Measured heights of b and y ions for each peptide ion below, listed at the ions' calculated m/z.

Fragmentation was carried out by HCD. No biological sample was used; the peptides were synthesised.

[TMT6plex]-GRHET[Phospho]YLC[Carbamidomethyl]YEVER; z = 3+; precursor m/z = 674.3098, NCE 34
175.119 <100%> <y1>
222.150 <9%> <b2++>
290.679 <27%> <b3++>
304.162 <13%> <y2>
355.201 <69%> <b4++>
403.230 <38%> <y3>
443.293 <22%> <b2>
532.273 <17%> <y4>
580.352 <6%> <b3>
583.781 <16%> <b7++>
663.797 <12%> <b8++>
695.336 <31%> <y5>
809.850 <20%> <b10++>
855.367 <49%> <y6>
968.451 <24%> <y7>
1131.514 <48%> <y8>

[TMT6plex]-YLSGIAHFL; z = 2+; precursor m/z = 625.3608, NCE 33
132.102 <1%> <y1>
279.170 <10%> <y2>
393.234 <3%> <b1>
416.229 <14%> <y3>
486.279 <59%> <b7++>
506.318 <3%> <b2>
559.813 <20%> <b8++>
593.350 <3%> <b3>
650.371 <19%> <b4>
763.455 <30%> <b5>
834.492 <100%> <b6>
971.551 <5%> <b7>

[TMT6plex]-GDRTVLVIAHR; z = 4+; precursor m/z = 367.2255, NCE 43
156.593 <11%> <y2++>
175.119 <100%> <y1>
192.111 <4%> <y3++>
279.664 <49%> <b3++>
287.192 <3%> <b1>
312.178 <30%> <y2>
330.187 <67%> <b4++>
379.722 <60%> <b5++>
383.215 <74%> <y3>
402.219 <20%> <b2>
436.264 <45%> <b6++>
485.798 <6%> <b7++>
496.299 <23%> <y4>
558.320 <2%> <b3>
595.367 <2%> <y5>
659.367 <3%> <b4>
758.436 <10%> <b5>
871.520 <7%> <b6>

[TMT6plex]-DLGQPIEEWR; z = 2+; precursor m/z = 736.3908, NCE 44
175.119 <74%> <y1>
345.197 <100%> <b1>
361.198 <79%> <y2>
458.281 <21%> <b2>
490.241 <12%> <y3>
515.303 <38%> <b3>
619.283 <4%> <y4>
643.361 <58%> <b4>
740.414 <4%> <b5>
829.420 <9%> <y6>
853.498 <4%> <b6>
982.541 <3%> <b7>
1014.500 <4%> <y8>
1111.583 <2%> <b8>
1127.584 <12%> <y9>

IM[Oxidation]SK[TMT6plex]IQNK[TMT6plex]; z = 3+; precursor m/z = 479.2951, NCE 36
261.127 <14%> <b2>
309.692 <2%> <y3++>
348.159 <5%> <b3>
353.212 <24%> <b4++>
376.276 <32%> <y1>
409.754 <1%> <b5++>
490.319 <73%> <y2>
544.863 <19%> <y5++>
588.379 <100%> <y6++>
618.377 <53%> <y3>
661.897 <11%> <y7++>
705.417 <8%> <b4>
731.461 <19%> <y4>
818.501 <3%> <b5>

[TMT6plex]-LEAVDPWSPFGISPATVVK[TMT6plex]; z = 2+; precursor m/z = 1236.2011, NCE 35
343.254 <9%> <b1>
376.276 <20%> <y1>
472.297 <16%> <b2>
475.344 <11%> <y2>
543.334 <22%> <b3>
574.413 <5%> <y3>
642.402 <17%> <b4>
675.460 <6%> <y4>
757.429 <100%> <b5>
843.550 <23%> <y6>
854.482 <3%> <b6>
930.582 <20%> <y7>
1040.561 <9%> <b7>
1100.688 <8%> <y9>
1127.593 <10%> <b8>
1247.756 <2%> <y10>
1344.809 <26%> <y11>
1371.715 <3%> <b10>
1428.736 <3%> <b11>
1431.841 <10%> <y12>
1541.820 <3%> <b12>
1628.852 <3%> <b13>
1714.973 <19%> <y14>
1830.000 <2%> <y15>